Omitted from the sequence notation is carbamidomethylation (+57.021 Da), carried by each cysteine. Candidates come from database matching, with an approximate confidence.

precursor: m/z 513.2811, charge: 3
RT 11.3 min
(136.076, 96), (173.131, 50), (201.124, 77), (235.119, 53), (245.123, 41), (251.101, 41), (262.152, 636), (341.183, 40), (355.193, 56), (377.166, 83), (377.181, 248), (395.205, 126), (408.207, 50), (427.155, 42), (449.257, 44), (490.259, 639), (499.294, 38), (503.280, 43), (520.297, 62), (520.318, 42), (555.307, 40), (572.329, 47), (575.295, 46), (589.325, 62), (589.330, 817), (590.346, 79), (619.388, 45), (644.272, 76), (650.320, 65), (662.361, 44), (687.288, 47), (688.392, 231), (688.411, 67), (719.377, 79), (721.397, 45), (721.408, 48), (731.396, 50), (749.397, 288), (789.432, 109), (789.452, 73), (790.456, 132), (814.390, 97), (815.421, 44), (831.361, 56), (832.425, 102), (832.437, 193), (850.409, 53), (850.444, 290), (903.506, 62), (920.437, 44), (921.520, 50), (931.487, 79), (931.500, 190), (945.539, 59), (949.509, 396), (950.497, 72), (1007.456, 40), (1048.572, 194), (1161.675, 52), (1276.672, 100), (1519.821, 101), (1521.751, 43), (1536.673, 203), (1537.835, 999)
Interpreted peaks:
262.152: y2 +SR
377.181: y3 +D
490.259: y4 +L
589.330: y5 +V
688.392: y6 +V
789.452: y7 +T
945.539: y9 +GV
572.329: y11++ +PT
395.205: b3 +KEH
650.320: b6 +PTG
749.397: b7 +V
850.444: b8 +T
949.509: b9 +V
1048.572: b10 +V
1161.675: b11 +L
1276.672: b12 +D
245.123: y2-NH3
575.295: b5-H2O
731.396: b7-H2O
832.437: b8-H2O
931.500: b9-H2O
721.397: a7
921.520: a9
1537.835: parent
201.124: int VT
235.119: int HP
Best match: KEHPTGVTVVLDSR
Confidence in the match: confident
Modifications: none
Calculated monoisotopic mass: 1536.8260 Da
Share of listed intensity explained: 71%
Cleavages seen: 9 of 13

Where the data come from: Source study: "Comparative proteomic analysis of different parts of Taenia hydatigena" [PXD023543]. Derived from Taenia hydatigena. The enzyme used for digestion was trypsin. For these measurements the instrument was TripleTOF 5600.